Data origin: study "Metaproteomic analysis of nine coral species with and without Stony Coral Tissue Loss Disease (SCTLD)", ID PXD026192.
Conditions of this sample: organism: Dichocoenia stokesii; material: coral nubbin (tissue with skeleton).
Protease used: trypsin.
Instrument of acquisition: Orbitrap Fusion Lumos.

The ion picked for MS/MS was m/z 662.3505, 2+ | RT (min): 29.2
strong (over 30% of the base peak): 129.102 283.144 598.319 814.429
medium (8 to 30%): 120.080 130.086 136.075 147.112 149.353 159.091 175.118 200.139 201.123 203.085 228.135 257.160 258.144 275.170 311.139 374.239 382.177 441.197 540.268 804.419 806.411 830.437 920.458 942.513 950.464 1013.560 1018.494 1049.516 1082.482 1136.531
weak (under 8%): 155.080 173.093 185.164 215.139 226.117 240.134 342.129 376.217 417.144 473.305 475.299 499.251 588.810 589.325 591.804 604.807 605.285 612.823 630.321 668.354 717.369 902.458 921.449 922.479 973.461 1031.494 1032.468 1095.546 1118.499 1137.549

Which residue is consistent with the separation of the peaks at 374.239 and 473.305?
They sit 99.066 apart, and that matches valine (V) (residue mass 99.068).

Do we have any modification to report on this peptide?
No, none.

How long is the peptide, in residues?
A total of 11 residues.

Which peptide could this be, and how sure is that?
FYAKPEDVVQK (99%)

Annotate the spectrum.
ion	m/z
y(1)	147.112
y(2)	275.170
y(3)	374.239
y(4)	473.305
y(6)	717.369
y(7)	814.429
y(8)	942.513
y(9)	1013.560
y(10)^2	588.810
b(2)	311.139
b(3)	382.177
b(8)	950.464
b(9)	1049.516
y(1)-H2O	129.102
y(1)-NH3	130.086
y(2)-H2O	257.160
y(2)-NH3	258.144
b(5)-H2O	589.325
a(2)	283.144
internal PED	342.129
internal PEDV	441.197
internal PEDVV	540.268
immonium F	120.080
immonium Y	136.075

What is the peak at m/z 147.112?
The signal at m/z 147.112 corresponds to y(1), namely the last residue (K), charge 1+.

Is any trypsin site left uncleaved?
Missed sites: 0.

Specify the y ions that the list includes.
y1, y2, y3, y4, y6, y7, y8, y9 and y10.